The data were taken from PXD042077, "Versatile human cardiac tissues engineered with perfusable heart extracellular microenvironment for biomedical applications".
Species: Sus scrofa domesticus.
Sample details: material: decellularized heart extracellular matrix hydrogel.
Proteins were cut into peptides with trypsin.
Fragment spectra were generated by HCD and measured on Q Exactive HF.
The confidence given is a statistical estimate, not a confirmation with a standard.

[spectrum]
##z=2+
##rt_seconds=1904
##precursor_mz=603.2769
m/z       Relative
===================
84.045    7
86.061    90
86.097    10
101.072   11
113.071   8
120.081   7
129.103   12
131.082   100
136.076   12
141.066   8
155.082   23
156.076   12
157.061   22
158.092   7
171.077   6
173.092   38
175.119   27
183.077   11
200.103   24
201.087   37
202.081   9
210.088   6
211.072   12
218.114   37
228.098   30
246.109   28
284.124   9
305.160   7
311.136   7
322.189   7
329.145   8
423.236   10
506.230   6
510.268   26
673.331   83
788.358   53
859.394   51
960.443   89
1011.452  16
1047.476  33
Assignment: (cam)-TSTADYSTFR
Confidence in the match: highly likely, 85%
Calculated mass: 1204.5360 Da | Error: +2.7 ppm | Neutral mass: 1204.539 Da | Order not fixed by the main ion series: none
Fragment ions:
F immonium: 120.081
a1: 131.082
Y immonium: 136.076
int. TA-H2O: 155.082
y1-NH3: 158.092
int. TA: 173.092
y1: 175.119
a2: 218.114
b2-H2O: 228.098
b2: 246.109
y2-NH3: 305.160
y2: 322.189
b3-H2O: 329.145
y3: 423.236
y4: 510.268
y5: 673.331
y6: 788.358
y7: 859.394
y8: 960.443
y9: 1047.476